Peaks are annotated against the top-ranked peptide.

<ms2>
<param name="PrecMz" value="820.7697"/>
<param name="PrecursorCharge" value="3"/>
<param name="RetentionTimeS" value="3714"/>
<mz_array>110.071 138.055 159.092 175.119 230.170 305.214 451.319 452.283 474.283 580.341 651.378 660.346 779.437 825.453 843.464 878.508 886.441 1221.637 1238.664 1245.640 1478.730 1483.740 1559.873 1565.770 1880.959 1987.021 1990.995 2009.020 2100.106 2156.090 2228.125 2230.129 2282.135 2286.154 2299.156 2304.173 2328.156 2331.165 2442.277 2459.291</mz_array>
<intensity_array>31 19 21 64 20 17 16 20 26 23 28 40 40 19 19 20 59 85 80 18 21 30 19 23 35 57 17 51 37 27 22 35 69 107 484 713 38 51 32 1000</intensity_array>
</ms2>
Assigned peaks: [(1221.64, "y10-NH3"), (1238.66, "y10"), (175.12, "y1"), (886.44, "y7"), (1987.02, "b15"), (2009.02, "y17"), (660.35, "y5"), (779.44, "b4"), (2100.11, "b16"), (1880.96, "y16"), (651.38, "b3"), (474.28, "y3"), (1565.77, "y13-NH3"), (580.34, "b2"), (1478.73, "y12-NH3"), (159.09, "imm. W"), (452.28, "b1"), (878.51, "b5"), (305.21, "whole tag"), (1991.00, "y17-H2O")]
Top candidate: (tmtpro)-FQAQVSQEPVRPEGELWR - confident, 99%
Calculated monoisotopic mass: 2459.2882 Da | Error: -0.4 ppm | Share of listed intensity explained: 22% | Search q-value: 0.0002 | From protein: Hedgehog acyltransferase-like (Hhatl, D4A9P9) | Residues: 228-245 | Neutral mass: 2459.287 Da | Residues the ladder does not order: S6-E8, P9-R11, P12-E13, G14-E15

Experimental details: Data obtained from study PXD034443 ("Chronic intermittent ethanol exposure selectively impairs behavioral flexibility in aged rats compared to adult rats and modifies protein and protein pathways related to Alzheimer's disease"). Material from Rattus norvegicus was analysed. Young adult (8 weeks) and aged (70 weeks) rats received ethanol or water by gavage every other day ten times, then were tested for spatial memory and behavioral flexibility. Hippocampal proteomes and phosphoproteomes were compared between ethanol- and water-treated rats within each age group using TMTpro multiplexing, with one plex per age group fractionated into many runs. Conditions of this sample: material: hippocampus; time: young adult (8 weeks old at start); tmt mix: ethanol gavage and water gavage rats; fraction: 23. Digestion: trypsin. Mass spectrometer used: Q Exactive HF.